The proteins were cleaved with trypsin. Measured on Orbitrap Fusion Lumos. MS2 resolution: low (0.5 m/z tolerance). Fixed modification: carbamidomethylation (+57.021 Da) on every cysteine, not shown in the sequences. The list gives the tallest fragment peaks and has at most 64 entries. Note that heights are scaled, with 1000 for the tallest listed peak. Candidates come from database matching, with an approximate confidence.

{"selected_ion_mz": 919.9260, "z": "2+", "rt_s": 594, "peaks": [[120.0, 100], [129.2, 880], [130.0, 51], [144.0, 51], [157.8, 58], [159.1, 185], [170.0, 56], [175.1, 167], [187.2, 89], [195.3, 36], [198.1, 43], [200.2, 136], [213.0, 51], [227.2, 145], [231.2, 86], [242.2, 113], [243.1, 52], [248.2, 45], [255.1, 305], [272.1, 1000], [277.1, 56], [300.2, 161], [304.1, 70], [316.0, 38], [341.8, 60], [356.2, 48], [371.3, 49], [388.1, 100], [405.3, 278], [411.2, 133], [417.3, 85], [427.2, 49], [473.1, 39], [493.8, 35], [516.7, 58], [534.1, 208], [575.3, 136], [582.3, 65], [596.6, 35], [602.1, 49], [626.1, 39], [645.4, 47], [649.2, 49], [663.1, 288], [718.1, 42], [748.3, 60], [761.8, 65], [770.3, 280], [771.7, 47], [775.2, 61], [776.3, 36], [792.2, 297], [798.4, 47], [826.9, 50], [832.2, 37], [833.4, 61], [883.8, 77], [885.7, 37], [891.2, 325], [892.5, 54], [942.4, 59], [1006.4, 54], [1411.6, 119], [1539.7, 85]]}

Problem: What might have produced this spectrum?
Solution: WIKFEEDVEEETER
Match probability: 0.99

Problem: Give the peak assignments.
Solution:
- F immonium, 120.0
- y(1), 175.1
- a(2), 272.1
- b(2), 300.2
- y(2), 304.1
- y(3)-NH3, 388.1
- y(3), 405.3
- b(3)-NH3, 411.2
- y(4), 534.1
- b(4), 575.3
- y(5), 663.1
- y(12)++, 770.3
- y(6)-NH3, 775.2
- y(6)-NH3 isotope, 776.3
- y(6), 792.2
- y(13)++, 826.9
- b(6), 833.4
- y(7), 891.2
- y(8), 1006.4
- y(11), 1411.6
- y(12), 1539.7

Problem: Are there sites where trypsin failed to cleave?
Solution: Missed cleavages: 1; C-terminal to K3.